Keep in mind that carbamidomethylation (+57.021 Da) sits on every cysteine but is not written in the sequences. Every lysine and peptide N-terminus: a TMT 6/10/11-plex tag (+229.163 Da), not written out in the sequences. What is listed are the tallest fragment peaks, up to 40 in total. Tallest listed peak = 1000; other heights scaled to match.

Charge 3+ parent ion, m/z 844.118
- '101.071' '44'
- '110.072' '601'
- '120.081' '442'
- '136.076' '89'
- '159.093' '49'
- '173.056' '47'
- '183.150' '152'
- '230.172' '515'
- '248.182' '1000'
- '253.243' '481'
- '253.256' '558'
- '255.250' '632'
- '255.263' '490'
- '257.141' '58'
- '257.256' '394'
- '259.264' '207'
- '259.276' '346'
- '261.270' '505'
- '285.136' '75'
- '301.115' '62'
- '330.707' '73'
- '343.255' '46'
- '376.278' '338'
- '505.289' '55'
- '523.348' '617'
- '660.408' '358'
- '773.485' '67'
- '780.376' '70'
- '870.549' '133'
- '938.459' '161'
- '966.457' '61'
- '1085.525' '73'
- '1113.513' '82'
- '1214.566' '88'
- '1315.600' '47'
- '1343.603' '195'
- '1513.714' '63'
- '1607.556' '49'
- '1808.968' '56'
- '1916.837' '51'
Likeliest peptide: DGQYSWFTEIGFPIHFK
Match probability: 99%
Mods: only the fixed ones
Calculated monoisotopic mass: 2529.3098 Da
Matched intensity: 44%
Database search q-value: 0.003
Species: Mytilus galloprovincialis
Stretches of unproven order: D1-S5, I10-G11
Peak assignments: 523.348 [y2+] | 110.072 [imm. H] | 230.172 [tag ion] | 120.081 [imm. F] | 660.408 [y3+] | 376.278 [y1+] | 1343.603 [b9+] | 938.459 [a6+] | 870.549 [y5+] | 136.076 [imm. Y] | 1214.566 [b8+] | 1113.513 [b7+] | 330.707 [y3++] | 1085.525 [a7+] | 780.376 [b5+] | 773.485 [y4+] | 1513.714 [b11+] | 966.457 [b6+] | 159.093 [imm. W] | 101.071 [imm. Q]

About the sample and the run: Sample source (organism): Mytilus galloprovincialis. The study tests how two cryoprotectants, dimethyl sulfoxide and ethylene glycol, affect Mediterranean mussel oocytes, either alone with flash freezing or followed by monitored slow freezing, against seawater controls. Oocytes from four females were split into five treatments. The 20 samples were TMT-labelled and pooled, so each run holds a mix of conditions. Experimental condition: material: oocytes; multiplexed conditions: seawater control, DMSO 1.5 M, ethylene glycol 1.5 M, each cryoprotectant with flash freezing or monitored slow freezing; fraction: 8. Proteins were proteolysed with trypsin. MS used: LTQ Orbitrap Elite.